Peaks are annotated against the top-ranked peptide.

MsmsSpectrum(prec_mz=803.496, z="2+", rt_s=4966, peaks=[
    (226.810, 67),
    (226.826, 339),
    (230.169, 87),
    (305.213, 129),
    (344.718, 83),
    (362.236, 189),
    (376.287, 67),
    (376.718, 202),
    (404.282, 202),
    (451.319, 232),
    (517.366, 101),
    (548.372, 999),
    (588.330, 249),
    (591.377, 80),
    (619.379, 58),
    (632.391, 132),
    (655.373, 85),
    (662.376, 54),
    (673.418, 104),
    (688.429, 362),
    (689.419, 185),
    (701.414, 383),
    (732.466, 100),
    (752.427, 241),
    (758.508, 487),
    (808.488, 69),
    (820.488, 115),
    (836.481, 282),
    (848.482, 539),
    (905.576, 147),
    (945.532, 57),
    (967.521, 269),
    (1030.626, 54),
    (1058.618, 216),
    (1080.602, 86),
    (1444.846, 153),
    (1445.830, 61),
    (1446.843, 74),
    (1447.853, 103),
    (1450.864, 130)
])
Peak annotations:
451.319  y1 +K[TMTpro]
548.372  y2 +P
758.508  y4 +PL
905.576  y5 +F
362.236  b1 +[TMTpro]-G
588.330  b3 +PE
701.414  b4 +L
848.482  b5 +F
945.532  b6 +P
1058.618  b7 +L
673.418  a4
820.488  a5
1030.626  a7
305.213  intact tag
Peptide candidates:
- [TMTpro]-GPELFPLPK[TMTpro] (near certain)
Elemental formula: C65[13C]14H126N12[15N]4O18
Theoretical neutral mass: 1604.9787 Da
Bonds covered: 7 of 8
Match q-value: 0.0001
Organism: Bdellovibrio bacteriovorus
Neutral mass: 1604.977 Da
Order not shown by the fragments: P2-E3

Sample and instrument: The sample was sourced from Bdellovibrio bacteriovorus HD100. Sample details: strain: HD100 and K-12 MG1655; material: cell pellet; genotype: wild type; medium: Ca/HEPES buffer. The peptides come from proteins digested with trypsin. The instrument in this experiment was Orbitrap Fusion Lumos.